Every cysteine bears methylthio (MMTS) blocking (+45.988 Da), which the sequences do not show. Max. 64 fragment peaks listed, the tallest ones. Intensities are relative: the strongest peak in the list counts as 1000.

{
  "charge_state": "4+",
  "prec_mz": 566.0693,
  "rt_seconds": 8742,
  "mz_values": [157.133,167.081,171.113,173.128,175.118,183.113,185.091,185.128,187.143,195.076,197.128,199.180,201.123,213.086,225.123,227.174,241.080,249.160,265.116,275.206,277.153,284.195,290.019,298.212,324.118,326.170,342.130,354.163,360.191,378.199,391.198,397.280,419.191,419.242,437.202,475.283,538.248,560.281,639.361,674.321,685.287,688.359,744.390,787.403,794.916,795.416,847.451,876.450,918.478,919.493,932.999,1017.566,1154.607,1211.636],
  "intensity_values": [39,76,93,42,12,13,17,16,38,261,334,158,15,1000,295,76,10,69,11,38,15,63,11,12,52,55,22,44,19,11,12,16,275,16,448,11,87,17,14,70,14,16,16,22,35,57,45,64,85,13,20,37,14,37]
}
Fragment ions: b2 at 171.113 | y2 at 275.206 | b3 at 284.195 | b4 at 397.280 | y4 at 475.283 | y14 2+ at 744.390 | y15 2+ at 794.916 | y15 2+ M+1 at 795.416 | y8 at 847.451 | y16 2+ at 876.450 | y9 at 918.478 | y17 2+ at 932.999 | y10 at 1017.566 | y11 at 1154.607 | y12 at 1211.636
Putative peptide: VAIIIYTLYGHVAATAEAEKK
Est. probability: 90%
Theoretical neutral mass: 2260.2467 Da; Precursor mass error: +0.6 ppm; Explained intensity: 15%; Cleavages seen: 13 of 20; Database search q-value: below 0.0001; Taxon: Saccharomyces cerevisiae; Stretches of unproven order: V1-A2, L8-Y9, A14-E17, A18-E19

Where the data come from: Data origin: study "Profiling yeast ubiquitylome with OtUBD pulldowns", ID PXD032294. The sample was sourced from Saccharomyces cerevisiae. The sample: material: whole cell lysate, affinity pulldown eluate; medium: YPD; time: mid-exponential phase. Proteins were subjected to digestion with trypsin. Instrument for these spectra: Q Exactive.